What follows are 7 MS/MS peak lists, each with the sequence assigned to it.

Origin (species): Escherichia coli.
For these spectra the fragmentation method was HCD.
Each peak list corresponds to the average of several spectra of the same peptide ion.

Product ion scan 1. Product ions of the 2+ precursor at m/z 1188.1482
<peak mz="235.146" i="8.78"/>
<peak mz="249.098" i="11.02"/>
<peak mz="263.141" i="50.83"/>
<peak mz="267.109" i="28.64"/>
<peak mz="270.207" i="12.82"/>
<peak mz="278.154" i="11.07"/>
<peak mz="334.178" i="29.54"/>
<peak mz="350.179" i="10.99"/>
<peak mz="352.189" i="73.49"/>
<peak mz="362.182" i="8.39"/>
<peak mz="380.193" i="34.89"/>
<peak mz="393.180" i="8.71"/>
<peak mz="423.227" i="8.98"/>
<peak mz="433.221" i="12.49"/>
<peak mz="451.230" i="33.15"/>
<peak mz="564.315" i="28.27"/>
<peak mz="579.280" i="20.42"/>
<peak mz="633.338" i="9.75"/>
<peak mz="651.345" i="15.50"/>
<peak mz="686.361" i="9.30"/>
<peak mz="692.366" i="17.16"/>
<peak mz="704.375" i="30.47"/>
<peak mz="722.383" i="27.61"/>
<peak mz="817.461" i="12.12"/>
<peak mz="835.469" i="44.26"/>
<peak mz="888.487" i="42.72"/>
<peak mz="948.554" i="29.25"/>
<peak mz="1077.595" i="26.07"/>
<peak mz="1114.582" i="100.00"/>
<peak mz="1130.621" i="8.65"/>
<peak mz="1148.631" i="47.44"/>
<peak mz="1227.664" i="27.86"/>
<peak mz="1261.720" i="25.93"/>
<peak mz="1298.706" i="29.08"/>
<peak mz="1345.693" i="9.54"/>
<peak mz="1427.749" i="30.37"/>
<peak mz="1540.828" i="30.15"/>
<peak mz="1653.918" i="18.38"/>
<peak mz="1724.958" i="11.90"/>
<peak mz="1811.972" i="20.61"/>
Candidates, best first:
* EHLALSALLEALPEPVLSVDMK | 0.99
Protein's organism: Escherichia coli
Matched peaks:
b(2)-18: 249.098
b(2): 267.109
y(2): 278.154
b(3)-18: 362.182
b(3): 380.193
y(3): 393.180
int PEPV: 423.227
b(4)-18: 433.221
b(4): 451.230
b(5): 564.315
y(5): 579.280
b(6)-18: 633.338
b(6): 651.345
y(6): 692.366
b(7)-18: 704.375
b(7): 722.383
b(8)-18: 817.461
b(8): 835.469
y(8): 888.487
b(9): 948.554
b(10): 1077.595
y(10): 1114.582
b(11)-18: 1130.621
b(11): 1148.631
y(11): 1227.664
b(12): 1261.720
y(12): 1298.706
y(13): 1427.749
y(14): 1540.828
y(15): 1653.918
y(16): 1724.958
y(17): 1811.972

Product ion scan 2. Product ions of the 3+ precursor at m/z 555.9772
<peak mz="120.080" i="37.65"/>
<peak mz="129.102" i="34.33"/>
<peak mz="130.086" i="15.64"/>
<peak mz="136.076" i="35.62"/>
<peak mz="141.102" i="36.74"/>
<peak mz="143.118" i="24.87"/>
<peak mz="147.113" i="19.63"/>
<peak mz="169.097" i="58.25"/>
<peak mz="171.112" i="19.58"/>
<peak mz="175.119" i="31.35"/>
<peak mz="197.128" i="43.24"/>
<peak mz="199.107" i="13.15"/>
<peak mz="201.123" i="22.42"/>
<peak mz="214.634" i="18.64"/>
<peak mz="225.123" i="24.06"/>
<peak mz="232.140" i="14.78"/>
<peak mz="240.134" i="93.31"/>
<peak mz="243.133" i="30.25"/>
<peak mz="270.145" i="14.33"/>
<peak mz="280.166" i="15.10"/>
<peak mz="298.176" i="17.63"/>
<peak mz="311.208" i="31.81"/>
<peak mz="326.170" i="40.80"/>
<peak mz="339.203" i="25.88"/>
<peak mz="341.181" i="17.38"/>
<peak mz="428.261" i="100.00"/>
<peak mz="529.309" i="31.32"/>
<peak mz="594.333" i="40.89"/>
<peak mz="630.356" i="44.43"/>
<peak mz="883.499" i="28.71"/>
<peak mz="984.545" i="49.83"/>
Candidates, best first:
* E(-18.01)LTPAAVTGTLTTPVGR | 0.90
Protein's organism: Escherichia coli
Matched peaks:
int PA-28: 141.102
int AV-28: 143.118
int PA: 169.097
int AV: 171.112
y(1): 175.119
a(2): 197.128
int TP: 199.107
int VT: 201.123
y(4)(2+): 214.634
b(2): 225.123
y(2): 232.140
int PAA: 240.134
int TPA: 270.145
a(3): 298.176
b(3): 326.170
int PAAV: 339.203
int TPAA: 341.181
y(4): 428.261
y(5): 529.309
y(6): 630.356
y(9)-18: 883.499
y(10)-18: 984.545

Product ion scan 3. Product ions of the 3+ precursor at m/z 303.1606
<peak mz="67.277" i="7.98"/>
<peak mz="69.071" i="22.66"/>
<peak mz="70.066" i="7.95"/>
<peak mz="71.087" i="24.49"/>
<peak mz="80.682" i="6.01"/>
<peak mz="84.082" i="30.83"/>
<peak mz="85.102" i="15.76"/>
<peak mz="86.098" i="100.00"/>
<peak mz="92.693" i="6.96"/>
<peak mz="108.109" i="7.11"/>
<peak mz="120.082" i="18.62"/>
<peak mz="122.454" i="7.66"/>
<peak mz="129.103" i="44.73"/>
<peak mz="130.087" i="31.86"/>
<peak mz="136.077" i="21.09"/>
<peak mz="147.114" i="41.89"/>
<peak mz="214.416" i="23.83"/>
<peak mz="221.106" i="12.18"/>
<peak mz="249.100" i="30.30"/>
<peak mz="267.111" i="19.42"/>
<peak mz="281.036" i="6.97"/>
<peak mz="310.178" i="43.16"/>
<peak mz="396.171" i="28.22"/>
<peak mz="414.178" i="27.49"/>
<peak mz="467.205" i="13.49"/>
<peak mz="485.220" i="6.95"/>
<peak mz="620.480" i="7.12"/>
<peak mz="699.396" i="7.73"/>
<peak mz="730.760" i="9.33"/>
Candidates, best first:
* EHFAIYK | 0.99
Protein's organism: Escherichia coli
Matched peaks:
imm. K-17: 84.082
imm. L/I: 86.098
imm. F: 120.082
y(1)-18: 129.103
y(1)-17: 130.087
imm. Y: 136.077
y(1): 147.114
b(2)-18: 249.100
b(2): 267.111
y(2): 310.178
b(3)-18: 396.171
b(3): 414.178
b(4)-18: 467.205
b(4): 485.220

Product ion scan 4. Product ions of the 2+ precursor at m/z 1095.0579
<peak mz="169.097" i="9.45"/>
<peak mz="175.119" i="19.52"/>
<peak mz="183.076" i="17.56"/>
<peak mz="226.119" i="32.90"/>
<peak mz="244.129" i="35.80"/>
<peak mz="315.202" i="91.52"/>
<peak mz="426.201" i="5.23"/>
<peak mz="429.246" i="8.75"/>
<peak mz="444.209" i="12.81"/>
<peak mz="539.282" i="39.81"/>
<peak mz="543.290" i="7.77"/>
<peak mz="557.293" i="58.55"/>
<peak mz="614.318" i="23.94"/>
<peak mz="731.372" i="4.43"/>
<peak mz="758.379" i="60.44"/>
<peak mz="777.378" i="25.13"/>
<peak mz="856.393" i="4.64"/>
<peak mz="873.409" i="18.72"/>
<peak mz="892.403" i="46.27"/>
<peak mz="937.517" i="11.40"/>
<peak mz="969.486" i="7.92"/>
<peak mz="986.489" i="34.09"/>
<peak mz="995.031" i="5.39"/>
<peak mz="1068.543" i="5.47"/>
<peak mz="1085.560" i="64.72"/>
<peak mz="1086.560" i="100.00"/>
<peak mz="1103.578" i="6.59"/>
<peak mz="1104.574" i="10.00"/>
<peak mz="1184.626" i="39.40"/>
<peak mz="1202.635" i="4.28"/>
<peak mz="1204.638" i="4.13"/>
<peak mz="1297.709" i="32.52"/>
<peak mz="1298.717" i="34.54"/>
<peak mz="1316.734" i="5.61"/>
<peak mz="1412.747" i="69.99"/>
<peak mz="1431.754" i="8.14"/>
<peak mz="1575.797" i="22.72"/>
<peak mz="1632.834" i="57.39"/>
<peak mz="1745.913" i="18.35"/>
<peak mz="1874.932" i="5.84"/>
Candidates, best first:
* EADKLGYN(+0.98)LVVLDSQNNPAK | 0.99
Protein's organism: Escherichia coli
Matched peaks:
int PA: 169.097
b(2)-18: 183.076
int DK: 244.129
y(3): 315.202
b(4)-18: 426.201
y(4): 429.246
b(4): 444.209
b(5)-18: 539.282
y(5): 543.290
b(5): 557.293
b(6): 614.318
y(7): 758.379
b(7): 777.378
y(8)-17: 856.393
y(8): 873.409
b(8): 892.403
y(17)(2+): 937.517
y(9): 986.489
y(18)(2+): 995.031
y(10)-17: 1068.543
y(10): 1085.560
parent-17(2+): 1086.560
b(10): 1104.574
y(11): 1184.626
y(12): 1297.709
b(12)-18: 1298.717
b(12): 1316.734
y(13): 1412.747
b(13): 1431.754
y(14): 1575.797
y(15): 1632.834
y(16): 1745.913
b(17): 1874.932

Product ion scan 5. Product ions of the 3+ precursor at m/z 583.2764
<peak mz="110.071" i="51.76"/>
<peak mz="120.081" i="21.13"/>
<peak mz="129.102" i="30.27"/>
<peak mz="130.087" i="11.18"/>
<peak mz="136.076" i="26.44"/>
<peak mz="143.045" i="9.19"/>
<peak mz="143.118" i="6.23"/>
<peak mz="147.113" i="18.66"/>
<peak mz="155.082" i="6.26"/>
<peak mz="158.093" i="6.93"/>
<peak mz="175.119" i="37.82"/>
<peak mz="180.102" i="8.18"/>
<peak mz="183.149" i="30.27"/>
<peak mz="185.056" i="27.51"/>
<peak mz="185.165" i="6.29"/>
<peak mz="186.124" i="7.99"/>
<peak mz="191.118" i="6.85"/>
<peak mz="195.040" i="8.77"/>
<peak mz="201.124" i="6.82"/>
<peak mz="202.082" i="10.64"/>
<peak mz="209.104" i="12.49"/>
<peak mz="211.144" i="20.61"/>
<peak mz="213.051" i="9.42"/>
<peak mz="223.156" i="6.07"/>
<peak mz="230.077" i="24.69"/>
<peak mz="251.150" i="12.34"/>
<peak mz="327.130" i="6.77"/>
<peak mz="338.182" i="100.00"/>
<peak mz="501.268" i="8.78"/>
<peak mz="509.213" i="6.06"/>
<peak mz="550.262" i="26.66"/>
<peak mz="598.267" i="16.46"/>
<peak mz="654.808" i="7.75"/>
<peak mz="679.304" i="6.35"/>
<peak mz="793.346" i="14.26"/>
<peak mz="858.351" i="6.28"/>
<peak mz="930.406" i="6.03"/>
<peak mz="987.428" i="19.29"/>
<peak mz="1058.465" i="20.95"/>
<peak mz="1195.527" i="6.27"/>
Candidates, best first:
* DNPLLHAGHNEPDYR | 0.99
Protein's organism: Escherichia coli
Matched peaks:
imm. H: 110.071
imm. Y: 136.076
y(1)-17: 158.093
y(1): 175.119
int PL-28: 183.149
a(2): 202.082
int HA: 209.104
int PL: 211.144
b(2)-17: 213.051
int LH-28: 223.156
b(2): 230.077
int LH: 251.150
b(3): 327.130
y(2): 338.182
y(4): 550.262
y(10)(2+): 598.267
y(11)(2+): 654.808
y(5): 679.304
y(6): 793.346
y(7): 930.406
y(8): 987.428
y(9): 1058.465
y(10): 1195.527

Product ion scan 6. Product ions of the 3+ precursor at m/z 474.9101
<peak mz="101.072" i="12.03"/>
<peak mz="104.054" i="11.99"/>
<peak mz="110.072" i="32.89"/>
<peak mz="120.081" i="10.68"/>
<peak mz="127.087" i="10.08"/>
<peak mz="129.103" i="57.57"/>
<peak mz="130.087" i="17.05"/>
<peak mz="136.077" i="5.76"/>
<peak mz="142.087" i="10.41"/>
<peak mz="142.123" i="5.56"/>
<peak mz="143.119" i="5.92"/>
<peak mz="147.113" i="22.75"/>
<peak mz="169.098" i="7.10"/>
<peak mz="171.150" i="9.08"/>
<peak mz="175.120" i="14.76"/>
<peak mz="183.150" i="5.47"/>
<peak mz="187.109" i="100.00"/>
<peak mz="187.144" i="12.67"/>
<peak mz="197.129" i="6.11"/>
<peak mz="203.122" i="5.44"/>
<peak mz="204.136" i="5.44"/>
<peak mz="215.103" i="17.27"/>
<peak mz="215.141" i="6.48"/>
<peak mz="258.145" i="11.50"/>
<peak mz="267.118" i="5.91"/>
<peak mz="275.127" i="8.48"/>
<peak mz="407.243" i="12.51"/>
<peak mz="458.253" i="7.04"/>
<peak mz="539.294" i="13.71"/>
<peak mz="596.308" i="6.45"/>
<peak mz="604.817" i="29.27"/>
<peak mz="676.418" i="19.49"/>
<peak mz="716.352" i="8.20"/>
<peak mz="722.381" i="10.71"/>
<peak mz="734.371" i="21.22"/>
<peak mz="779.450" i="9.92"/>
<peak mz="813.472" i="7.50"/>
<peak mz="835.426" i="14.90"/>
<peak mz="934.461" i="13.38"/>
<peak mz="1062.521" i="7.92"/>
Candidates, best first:
* DVMAQRQTFAQK | 0.90
Protein's organism: Escherichia coli
Matched peaks:
imm. Q: 101.072
imm. M: 104.054
imm. F: 120.081
y(1)-18: 129.103
y(1)-17: 130.087
y(1): 147.113
a(2): 187.109
b(2): 215.103
y(2)-17: 258.145
y(9)(2+): 539.294
y(10)-17(2+): 596.308
y(10)(2+): 604.817
y(6): 722.381

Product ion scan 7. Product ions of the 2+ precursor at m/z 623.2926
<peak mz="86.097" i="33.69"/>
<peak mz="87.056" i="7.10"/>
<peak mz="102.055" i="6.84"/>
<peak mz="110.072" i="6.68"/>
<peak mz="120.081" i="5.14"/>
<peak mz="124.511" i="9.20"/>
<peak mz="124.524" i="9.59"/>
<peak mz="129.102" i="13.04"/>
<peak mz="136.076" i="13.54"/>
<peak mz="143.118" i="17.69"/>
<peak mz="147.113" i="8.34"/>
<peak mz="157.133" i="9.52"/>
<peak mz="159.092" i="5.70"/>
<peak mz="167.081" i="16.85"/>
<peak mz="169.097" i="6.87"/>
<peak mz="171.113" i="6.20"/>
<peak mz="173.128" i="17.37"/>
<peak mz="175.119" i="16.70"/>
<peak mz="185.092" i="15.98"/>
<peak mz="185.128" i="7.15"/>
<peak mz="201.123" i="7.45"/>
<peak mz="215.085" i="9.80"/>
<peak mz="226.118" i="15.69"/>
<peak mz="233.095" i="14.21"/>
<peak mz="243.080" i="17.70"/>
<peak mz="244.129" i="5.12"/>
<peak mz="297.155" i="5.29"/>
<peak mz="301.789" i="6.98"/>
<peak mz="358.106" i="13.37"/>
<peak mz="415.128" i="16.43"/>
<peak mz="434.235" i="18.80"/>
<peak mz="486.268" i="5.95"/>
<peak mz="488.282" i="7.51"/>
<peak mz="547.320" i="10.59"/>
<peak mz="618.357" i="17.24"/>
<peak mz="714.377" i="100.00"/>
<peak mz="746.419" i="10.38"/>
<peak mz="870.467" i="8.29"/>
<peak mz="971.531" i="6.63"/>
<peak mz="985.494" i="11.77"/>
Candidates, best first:
* EMDGVPEELAR | 0.99
Protein's organism: Escherichia coli
Matched peaks:
imm. L/I: 86.097
a(1): 102.055
int LA-28: 157.133
y(1): 175.119
int LA: 185.128
a(2): 233.095
b(2)-18: 243.080
b(3)-18: 358.106
b(4)-18: 415.128
y(4): 488.282
y(6): 714.377
y(8): 870.467
y(9): 985.494